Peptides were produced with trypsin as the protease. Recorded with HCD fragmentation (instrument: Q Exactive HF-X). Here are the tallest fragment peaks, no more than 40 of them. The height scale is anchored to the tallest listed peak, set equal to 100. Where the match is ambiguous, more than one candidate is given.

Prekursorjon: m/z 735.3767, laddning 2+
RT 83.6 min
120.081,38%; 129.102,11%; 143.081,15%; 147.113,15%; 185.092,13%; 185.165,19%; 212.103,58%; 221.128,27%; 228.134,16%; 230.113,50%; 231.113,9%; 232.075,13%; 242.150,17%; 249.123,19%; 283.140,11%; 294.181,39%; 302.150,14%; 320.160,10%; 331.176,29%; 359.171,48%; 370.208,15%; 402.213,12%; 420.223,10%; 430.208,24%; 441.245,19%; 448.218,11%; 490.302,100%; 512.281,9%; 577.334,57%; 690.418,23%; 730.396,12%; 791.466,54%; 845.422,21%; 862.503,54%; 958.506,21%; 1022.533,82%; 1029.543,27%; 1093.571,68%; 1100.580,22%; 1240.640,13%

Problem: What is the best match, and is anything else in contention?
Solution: GATFAC[Carbamidomethyl]ATLSPVFK, 99%

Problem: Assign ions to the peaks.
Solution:
Imm-F: 120.08
y1-H2O: 129.10
y1: 147.11
internal SP: 185.09
b3-H2O: 212.10
internal TF-CO: 221.13
b3: 230.11
internal TF-H2O: 231.11
internal AC[Carbamidomethyl]: 232.08
internal TF: 249.12
y2: 294.18
internal ATF-H2O: 302.15
internal ATF: 320.16
b4-H2O: 359.17
a5: 420.22
b5-H2O: 430.21
b5: 448.22
y4: 490.30
y5: 577.33
y6: 690.42
y7: 791.47
y8: 862.50
y9: 1022.53
y10: 1093.57
y11: 1240.64